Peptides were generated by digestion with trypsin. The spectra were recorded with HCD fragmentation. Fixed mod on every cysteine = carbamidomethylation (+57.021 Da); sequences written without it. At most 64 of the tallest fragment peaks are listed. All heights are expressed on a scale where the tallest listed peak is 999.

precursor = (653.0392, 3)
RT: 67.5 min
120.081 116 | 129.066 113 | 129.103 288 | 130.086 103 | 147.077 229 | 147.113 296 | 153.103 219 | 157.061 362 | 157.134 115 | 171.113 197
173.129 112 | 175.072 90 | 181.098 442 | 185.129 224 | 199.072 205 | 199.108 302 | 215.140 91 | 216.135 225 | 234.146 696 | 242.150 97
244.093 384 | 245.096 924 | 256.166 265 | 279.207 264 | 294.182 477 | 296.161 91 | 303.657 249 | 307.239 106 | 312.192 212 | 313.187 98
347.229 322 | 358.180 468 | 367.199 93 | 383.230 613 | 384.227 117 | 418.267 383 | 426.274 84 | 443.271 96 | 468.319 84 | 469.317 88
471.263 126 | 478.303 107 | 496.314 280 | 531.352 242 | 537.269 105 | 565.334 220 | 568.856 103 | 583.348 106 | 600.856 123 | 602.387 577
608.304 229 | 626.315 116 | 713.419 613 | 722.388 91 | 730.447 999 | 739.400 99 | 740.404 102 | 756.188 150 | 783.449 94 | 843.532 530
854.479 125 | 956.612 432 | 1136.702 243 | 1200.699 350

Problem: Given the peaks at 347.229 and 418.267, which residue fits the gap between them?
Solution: The gap comes to 71.038. The residue that fits is alanine (A), residue mass 71.037.

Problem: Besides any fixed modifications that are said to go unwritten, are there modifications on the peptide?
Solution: Yes, modified as follows: oxidation on M10.

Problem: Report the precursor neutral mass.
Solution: Computed: 1956.096 Da. Method: (m/z − 1.00728) × 3.

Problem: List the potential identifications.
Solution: SSSPTIALPM(ox)LLQALALSK [0.99]

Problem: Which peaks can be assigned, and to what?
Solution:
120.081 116 [?] | 129.066 113 [?] | 129.103 288 [y1-H2O] | 130.086 103 [y1-NH3] | 147.077 229 [a2] | 147.113 296 [y1] | 153.103 219 [?] | 157.061 362 [b2-H2O] | 157.134 115 [internal-IA-CO] | 171.113 197 [internal-PT-CO]
173.129 112 [?] | 175.072 90 [b2] | 181.098 442 [internal-PT-H2O] | 185.129 224 [internal-IA] | 199.072 205 [?] | 199.108 302 [internal-PT] | 215.140 91 [internal-TI] | 216.135 225 [y2-H2O] | 234.146 696 [y2] | 242.150 97 [internal-LQ]
244.093 384 [b3-H2O] | 245.096 924 [internal-PM(ox)] | 256.166 265 [internal-ALA] | 279.207 264 [?] | 294.182 477 [internal-PTI-H2O] | 296.161 91 [?] | 303.657 249 [?] | 307.239 106 [?] | 312.192 212 [internal-PTI] | 313.187 98 [internal-LQA]
347.229 322 [y3] | 358.180 468 [internal-LPM(ox)] | 367.199 93 [?] | 383.230 613 [internal-PTIA] | 384.227 117 [internal-QALA] | 418.267 383 [y4] | 426.274 84 [internal-LLQA] | 443.271 96 [?] | 468.319 84 [?] | 469.317 88 [?]
471.263 126 [internal-LPM(ox)L] | 478.303 107 [?] | 496.314 280 [internal-PTIAL] | 531.352 242 [y5] | 537.269 105 [?] | 565.334 220 [?] | 568.856 103 [y11-CH4SO++] | 583.348 106 [?] | 600.856 123 [y11++] | 602.387 577 [y6]
608.304 229 [?] | 626.315 116 [b7-H2O] | 713.419 613 [y7-NH3] | 722.388 91 [?] | 730.447 999 [y7] | 739.400 99 [b8-H2O] | 740.404 102 [?] | 756.188 150 [?] | 783.449 94 [?] | 843.532 530 [y8]
854.479 125 [?] | 956.612 432 [y9] | 1136.702 243 [y11-CH4SO] | 1200.699 350 [y11]

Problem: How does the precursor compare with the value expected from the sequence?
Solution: Theoretical m/z = 653.0395, thus error = -0.4 ppm.

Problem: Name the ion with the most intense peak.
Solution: mz=730.447; ion=y7; description=the last 7 residues (QALALSK), charge 1+

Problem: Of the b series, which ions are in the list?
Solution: b2.